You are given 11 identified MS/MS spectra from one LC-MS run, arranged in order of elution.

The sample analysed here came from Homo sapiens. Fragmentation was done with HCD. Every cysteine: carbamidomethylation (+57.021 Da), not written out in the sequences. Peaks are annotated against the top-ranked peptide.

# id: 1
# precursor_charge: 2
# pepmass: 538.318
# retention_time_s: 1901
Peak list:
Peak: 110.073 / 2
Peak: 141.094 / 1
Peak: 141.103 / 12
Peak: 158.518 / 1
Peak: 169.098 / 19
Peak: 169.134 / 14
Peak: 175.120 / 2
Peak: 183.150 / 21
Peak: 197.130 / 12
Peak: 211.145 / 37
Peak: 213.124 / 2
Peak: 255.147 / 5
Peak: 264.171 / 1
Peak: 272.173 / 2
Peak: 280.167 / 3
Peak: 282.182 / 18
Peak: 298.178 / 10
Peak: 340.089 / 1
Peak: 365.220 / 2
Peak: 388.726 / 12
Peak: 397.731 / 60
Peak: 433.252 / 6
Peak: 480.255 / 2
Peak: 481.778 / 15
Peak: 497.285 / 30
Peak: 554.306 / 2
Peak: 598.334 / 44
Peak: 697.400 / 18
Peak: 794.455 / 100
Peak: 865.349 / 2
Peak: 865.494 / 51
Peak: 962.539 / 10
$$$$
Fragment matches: 141.103 internal-PA-CO, 169.098 internal-PA, 169.134 internal-PV-CO, 175.120 y1, 183.150 a2, 197.130 internal-PV, 211.145 b2, 255.147 y2-NH3, 264.171 b3-H2O, 272.173 y2, 280.167 internal-PVT-H2O, 282.182 b3, 298.178 internal-PVT, 365.220 internal-PAPV, 388.726 y7-H2O^2, 397.731 y7^2, 433.252 y8^2, 480.255 y4-NH3, 481.778 y9^2, 497.285 y4, 598.334 y5, 697.400 y6, 794.455 y7, 865.494 y8, 962.539 y9
Best hit: LPAPVTPQPR [99%]

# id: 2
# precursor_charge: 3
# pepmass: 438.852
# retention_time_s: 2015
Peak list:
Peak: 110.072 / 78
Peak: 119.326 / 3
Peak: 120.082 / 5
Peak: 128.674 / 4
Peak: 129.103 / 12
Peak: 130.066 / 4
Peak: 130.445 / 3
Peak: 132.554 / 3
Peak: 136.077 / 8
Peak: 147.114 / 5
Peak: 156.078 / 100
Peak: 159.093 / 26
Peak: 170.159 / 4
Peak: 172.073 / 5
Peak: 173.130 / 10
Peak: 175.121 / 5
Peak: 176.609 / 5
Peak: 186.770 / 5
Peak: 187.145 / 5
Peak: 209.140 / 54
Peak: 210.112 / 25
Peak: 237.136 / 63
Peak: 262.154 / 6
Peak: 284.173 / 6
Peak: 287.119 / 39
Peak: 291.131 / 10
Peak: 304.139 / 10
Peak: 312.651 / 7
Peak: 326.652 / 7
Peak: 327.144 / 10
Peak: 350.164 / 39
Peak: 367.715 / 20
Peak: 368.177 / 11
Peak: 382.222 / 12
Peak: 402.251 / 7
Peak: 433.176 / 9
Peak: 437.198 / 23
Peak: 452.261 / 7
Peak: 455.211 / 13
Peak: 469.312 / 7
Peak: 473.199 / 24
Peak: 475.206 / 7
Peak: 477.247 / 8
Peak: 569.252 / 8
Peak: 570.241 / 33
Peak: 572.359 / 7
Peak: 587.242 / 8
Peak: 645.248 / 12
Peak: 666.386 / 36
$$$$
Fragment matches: 110.072 immonium H, 156.078 y1, 159.093 immonium W, 209.140 a2, 237.136 b2, 287.119 y2, 326.652 b6-H2O^2, 327.144 b6-NH3^2, 350.164 b3-H2O, 368.177 b3, 433.176 parent-NH3^3, 437.198 b4-H2O, 455.211 b4, 473.199 y3, 569.252 b5, 645.248 y5
Best hit: HVMSNTGN[Deamidated]WMH [90%]; alternatively HVMSN[Deamidated]TGNWMH [10%]

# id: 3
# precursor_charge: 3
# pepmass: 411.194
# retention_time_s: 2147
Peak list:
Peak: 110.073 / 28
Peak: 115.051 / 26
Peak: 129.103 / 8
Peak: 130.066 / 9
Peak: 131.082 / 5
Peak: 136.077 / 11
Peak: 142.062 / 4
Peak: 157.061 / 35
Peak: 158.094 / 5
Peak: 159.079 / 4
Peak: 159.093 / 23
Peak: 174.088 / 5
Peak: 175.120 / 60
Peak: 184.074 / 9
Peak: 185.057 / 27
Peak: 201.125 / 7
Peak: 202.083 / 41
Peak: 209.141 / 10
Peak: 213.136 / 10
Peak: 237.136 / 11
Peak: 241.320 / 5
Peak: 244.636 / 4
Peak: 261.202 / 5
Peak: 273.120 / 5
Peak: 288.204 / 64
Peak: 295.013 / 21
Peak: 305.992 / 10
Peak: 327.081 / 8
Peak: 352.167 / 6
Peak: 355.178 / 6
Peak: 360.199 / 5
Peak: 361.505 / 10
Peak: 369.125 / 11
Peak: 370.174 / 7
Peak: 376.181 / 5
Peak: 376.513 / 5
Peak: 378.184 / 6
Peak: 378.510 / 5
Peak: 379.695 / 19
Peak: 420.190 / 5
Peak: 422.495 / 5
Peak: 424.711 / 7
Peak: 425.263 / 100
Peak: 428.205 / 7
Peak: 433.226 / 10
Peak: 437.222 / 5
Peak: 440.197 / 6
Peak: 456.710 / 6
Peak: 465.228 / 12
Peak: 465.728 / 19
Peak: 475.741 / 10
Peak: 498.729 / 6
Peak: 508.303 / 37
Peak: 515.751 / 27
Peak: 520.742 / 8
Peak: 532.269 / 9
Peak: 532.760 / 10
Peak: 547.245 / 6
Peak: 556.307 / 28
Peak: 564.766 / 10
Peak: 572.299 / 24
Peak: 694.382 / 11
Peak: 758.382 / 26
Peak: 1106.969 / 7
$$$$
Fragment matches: 110.073 immonium H, 131.082 internal-TG-CO, 158.094 y1-NH3, 159.079 internal-TG, 159.093 immonium W, 174.088 a2, 175.120 y1, 184.074 b2-H2O, 185.057 b2-NH3, 202.083 b2, 213.136 y3^2, 273.120 internal-NTG, 288.204 y2, 379.695 y5^2, 425.263 y3, 428.205 y6-NH3^2, 433.226 y7-CH4SO^2, 456.710 y7-NH3^2, 465.228 y7^2, 508.303 y4-CH4SO, 515.751 y8^2, 572.299 y4, 694.382 y5-CH4SO, 758.382 y5
Best hit: SNTGNWM[Oxidation]HIR [99%]

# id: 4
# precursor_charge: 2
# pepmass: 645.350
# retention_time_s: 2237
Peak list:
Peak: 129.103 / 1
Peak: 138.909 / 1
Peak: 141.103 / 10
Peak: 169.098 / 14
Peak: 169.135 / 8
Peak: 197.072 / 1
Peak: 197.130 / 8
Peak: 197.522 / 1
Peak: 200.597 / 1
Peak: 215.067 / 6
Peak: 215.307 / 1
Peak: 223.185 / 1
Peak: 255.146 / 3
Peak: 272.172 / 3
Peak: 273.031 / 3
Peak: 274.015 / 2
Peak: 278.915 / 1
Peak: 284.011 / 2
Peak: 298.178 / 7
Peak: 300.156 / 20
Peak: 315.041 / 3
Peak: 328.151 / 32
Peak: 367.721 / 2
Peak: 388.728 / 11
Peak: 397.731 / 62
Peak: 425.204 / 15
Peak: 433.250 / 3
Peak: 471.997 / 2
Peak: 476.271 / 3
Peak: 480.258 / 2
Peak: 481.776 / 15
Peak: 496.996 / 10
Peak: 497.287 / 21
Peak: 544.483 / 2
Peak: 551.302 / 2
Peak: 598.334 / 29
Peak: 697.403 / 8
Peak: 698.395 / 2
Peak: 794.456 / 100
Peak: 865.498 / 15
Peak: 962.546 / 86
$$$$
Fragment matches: 141.103 internal-PA-CO, 169.098 internal-PA, 169.135 internal-PV-CO, 197.130 internal-PV, 215.067 b2, 255.146 y2-NH3, 272.172 y2, 298.178 internal-PVT, 300.156 a3, 328.151 b3, 388.728 y7-H2O^2, 397.731 y7^2, 425.204 b4, 433.250 y8^2, 480.258 y4-NH3, 481.776 y9^2, 497.287 y4, 598.334 y5, 697.403 y6, 794.456 y7, 865.498 y8, 962.546 y9
Best hit: [Acetyl]-GDLPAPVTPQPR [99%]

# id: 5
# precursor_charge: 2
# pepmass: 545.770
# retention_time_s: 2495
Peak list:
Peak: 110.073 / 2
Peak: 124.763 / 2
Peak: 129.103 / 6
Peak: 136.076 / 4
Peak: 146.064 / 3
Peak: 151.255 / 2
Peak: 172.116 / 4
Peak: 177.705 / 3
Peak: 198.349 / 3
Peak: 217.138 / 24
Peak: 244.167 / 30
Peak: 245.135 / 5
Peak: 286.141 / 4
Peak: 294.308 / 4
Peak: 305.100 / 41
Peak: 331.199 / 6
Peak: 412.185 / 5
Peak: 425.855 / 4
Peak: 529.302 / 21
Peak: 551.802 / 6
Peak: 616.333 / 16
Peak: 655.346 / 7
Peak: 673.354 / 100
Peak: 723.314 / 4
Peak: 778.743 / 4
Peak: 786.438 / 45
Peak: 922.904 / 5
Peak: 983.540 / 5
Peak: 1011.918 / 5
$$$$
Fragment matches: 129.103 y1-H2O, 146.064 a1, 217.138 internal-ML-CO, 244.167 y2, 245.135 internal-ML, 286.141 internal-SPT, 305.100 b2, 331.199 y3, 529.302 y5, 616.333 y6, 655.346 y7-H2O, 673.354 y7, 786.438 y8
Best hit: [Acetyl]-MMLGSPTSPK [99%]

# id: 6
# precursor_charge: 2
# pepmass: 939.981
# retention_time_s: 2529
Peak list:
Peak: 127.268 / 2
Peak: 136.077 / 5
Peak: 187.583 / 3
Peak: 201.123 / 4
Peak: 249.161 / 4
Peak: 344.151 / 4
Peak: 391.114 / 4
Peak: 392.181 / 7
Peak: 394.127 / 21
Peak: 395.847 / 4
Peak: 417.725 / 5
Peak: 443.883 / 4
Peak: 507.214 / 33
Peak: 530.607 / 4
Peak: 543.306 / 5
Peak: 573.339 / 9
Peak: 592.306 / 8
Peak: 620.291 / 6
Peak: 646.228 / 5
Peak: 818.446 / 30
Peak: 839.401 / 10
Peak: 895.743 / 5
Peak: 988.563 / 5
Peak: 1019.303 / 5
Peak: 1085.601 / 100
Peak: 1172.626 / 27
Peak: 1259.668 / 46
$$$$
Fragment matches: 136.077 immonium Y, 201.123 internal-IS, 249.161 a2, 392.181 b3, 394.127 internal-YDD, 507.214 b4, 543.306 y11^2, 573.339 y5, 592.306 a5, 620.291 b5, 818.446 y8, 988.563 y10, 1085.601 y11, 1172.626 y12, 1259.668 y13
Best hit: IYDDISSPGLGSTPLTSR [90%]

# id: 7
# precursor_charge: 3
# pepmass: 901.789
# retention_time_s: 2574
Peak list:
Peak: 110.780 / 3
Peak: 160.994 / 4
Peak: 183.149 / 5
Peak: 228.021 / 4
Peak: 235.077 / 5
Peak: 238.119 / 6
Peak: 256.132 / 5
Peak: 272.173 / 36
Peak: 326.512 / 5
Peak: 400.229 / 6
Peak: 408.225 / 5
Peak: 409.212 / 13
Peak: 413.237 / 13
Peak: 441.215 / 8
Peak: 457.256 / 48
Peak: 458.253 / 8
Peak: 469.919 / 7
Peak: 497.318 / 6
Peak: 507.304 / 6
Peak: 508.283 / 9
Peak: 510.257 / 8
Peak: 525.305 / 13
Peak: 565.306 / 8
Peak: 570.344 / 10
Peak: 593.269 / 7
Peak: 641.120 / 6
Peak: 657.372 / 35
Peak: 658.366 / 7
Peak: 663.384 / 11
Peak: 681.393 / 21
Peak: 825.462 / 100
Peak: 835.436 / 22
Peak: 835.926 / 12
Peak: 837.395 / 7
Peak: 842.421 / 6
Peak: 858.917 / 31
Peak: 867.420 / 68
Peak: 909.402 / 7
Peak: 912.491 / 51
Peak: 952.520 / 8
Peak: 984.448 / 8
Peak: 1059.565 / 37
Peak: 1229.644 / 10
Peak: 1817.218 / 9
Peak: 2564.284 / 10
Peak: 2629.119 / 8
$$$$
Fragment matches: 235.077 internal-SM[Oxidation], 238.119 internal-TPG-H2O, 256.132 internal-TPG, 272.173 y2, 400.229 y3, 408.225 b4-H2O, 409.212 b4-NH3, 413.237 y8^2, 441.215 internal-PGTGQ, 457.256 y4, 507.304 b5-H2O, 508.283 b5-NH3, 525.305 b5, 565.306 b6-NH3, 570.344 y5, 657.372 y6, 663.384 b7-H2O, 681.393 b7, 825.462 y8, 858.917 y17-NH3^2, 867.420 y17^2, 912.491 y9, 952.520 b10-H2O, 1059.565 y10
Best hit: QSPLVGVTSTPGTGQSM[Oxidation]FSPASIGQPR [90%]

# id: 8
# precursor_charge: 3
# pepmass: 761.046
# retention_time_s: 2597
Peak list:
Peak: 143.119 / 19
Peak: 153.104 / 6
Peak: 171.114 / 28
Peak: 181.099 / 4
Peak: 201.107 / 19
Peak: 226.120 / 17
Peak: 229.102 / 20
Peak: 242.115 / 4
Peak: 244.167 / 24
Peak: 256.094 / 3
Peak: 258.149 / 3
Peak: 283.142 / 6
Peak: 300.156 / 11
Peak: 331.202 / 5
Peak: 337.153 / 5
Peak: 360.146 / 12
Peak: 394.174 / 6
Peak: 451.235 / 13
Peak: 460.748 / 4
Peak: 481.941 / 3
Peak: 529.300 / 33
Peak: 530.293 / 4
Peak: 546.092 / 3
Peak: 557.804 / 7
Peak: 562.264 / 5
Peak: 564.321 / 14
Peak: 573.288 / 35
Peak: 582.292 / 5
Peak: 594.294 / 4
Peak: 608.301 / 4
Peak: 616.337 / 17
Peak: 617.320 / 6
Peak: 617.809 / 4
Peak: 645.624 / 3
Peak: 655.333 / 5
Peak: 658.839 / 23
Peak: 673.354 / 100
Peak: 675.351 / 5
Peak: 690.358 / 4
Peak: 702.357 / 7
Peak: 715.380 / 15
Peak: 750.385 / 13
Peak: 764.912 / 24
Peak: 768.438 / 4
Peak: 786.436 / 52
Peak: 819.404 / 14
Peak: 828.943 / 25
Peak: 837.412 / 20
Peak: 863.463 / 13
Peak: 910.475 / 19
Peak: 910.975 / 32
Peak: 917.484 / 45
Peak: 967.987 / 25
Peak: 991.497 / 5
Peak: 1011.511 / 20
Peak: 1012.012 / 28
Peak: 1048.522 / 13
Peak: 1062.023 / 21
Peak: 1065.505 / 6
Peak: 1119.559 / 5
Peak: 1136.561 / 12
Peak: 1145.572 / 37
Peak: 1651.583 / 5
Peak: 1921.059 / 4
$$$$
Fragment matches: 143.119 a2, 153.104 b2-H2O, 171.114 b2, 201.107 internal-PM-CO, 226.120 internal-PQ, 229.102 internal-PM, 242.115 internal-GSP, 244.167 y2, 283.142 internal-PQG, 300.156 b3, 331.202 y3, 451.235 internal-PQGPA, 529.300 y5, 564.321 internal-PQGPAL, 573.288 y11^2, 582.292 b6, 616.337 y6, 655.333 y7-H2O, 673.354 y7, 750.385 b8, 768.438 y8-H2O, 786.436 y8, 863.463 b9, 917.484 y9, 991.497 y20^2, 1048.522 y10, 1136.561 b12, 1145.572 y11
Best hit: AVEPQGPALGSEPMMLGSPTSPK [99%]

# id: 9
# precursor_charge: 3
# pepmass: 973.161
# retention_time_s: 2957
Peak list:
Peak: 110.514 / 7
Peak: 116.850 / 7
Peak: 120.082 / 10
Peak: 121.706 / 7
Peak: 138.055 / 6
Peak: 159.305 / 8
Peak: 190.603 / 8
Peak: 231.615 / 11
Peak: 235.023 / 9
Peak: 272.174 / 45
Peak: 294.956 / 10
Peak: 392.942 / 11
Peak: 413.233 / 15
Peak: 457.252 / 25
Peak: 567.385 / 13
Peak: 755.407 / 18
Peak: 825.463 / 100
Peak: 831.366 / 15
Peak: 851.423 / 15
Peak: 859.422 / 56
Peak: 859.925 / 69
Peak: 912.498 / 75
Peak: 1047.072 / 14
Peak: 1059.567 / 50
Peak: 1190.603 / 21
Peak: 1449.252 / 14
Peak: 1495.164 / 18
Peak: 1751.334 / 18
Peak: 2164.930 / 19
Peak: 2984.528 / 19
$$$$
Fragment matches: 120.082 immonium F, 272.174 y2, 413.233 y8^2, 457.252 y4, 755.407 b7, 825.463 y8, 859.422 y17^2, 859.925 y17^2 M+1, 912.498 y9, 1059.567 y10, 1190.603 y11
Best hit: VMQSPLVGVTSTPGTGQSMFSPASIGQPR [90%]

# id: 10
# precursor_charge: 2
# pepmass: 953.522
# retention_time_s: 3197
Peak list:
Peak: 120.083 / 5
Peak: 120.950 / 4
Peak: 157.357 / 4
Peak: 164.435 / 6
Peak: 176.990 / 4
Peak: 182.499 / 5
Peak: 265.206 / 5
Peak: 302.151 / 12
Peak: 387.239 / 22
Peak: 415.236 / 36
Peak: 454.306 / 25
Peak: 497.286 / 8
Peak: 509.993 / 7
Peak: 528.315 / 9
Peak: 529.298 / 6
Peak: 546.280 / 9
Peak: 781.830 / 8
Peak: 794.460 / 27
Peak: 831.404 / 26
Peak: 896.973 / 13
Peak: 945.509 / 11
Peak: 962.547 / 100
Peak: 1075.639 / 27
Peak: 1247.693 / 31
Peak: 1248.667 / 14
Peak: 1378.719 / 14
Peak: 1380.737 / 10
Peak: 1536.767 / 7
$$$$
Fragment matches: 120.083 immonium F, 302.151 internal-PGF, 387.239 a4, 415.236 b4, 497.286 y4, 528.315 b5, 546.280 internal-PGFLM, 794.460 y7, 831.404 b8, 896.973 y17^2, 945.509 y9-NH3, 962.547 y9, 1075.639 y10, 1247.693 y12, 1378.719 y13
Best hit: LPGFLMGDLPAPVTPQPR [90%]

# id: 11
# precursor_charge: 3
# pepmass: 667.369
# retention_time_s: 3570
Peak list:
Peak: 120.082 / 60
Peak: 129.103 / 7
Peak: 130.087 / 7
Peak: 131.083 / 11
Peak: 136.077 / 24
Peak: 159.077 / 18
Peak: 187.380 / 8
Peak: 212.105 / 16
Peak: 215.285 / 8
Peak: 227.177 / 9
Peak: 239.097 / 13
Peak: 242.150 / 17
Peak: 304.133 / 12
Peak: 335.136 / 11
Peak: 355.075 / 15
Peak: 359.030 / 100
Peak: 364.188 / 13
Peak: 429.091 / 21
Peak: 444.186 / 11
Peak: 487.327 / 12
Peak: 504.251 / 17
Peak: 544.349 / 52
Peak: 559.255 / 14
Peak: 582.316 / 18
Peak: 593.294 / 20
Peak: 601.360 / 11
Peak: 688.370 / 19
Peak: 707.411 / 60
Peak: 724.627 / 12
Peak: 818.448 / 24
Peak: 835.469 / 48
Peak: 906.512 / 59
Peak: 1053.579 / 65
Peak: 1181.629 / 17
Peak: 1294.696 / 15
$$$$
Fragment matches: 120.082 immonium F, 129.103 y1-H2O, 130.087 y1-NH3, 131.083 a2, 136.077 immonium Y, 159.077 b2, 212.105 b3-H2O, 227.177 internal-IL, 242.150 internal-LQ, 335.136 internal-YGN, 364.188 internal-SYI, 487.327 y4, 544.349 y5, 593.294 b6, 688.370 b7-H2O, 707.411 y6, 818.448 y7-NH3, 835.469 y7, 906.512 y8, 1053.579 y9, 1181.629 y10
Best hit: ASASYILLQFAQYGNILK [99%]